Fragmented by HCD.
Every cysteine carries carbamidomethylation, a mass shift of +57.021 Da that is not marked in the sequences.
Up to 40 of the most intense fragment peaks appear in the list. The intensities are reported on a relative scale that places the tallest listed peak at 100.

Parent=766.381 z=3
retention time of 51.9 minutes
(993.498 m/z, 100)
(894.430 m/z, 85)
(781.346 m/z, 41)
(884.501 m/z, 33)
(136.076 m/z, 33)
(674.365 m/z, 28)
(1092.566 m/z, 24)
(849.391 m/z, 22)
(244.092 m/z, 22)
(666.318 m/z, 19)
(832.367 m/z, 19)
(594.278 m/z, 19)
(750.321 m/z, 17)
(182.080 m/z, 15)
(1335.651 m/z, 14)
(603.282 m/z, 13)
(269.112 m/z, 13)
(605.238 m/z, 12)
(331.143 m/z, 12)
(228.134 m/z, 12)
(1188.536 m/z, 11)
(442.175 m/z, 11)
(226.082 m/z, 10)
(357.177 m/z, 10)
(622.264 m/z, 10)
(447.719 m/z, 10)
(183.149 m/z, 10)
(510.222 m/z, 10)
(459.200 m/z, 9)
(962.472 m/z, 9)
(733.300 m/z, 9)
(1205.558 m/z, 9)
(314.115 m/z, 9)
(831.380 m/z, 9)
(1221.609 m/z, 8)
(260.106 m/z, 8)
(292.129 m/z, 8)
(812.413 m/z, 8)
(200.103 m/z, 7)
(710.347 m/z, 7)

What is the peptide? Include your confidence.
QAMQYQVLNEVVIDRGPSSY (99%)

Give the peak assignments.
136.08: imm Y
182.08: y(1)
200.10: b(2)
226.08: int(NE-H2O)
228.13: int(QV)
244.09: int(NE)
260.11: int(MQ)
269.11: y(2)
292.13: int(QY)
314.12: b(3)-NH3
331.14: b(3)
357.18: int(LNE)
442.18: b(4)-NH3
447.72: y(8)(2+)
459.20: b(4)
510.22: y(5)
605.24: b(5)-NH3
622.26: b(5)
666.32: y(6)
733.30: b(6)-NH3
750.32: b(6)
781.35: y(7)
831.38: b(7)-H2O
832.37: b(7)-NH3
849.39: b(7)
894.43: y(8)
962.47: b(8)
993.50: y(9)
1092.57: y(10)
1188.54: b(10)-NH3
1205.56: b(10)
1221.61: y(11)
1335.65: y(12)

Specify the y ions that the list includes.
y1, y2, y5, y6, y7, y8, y9, y10, y11 and y12.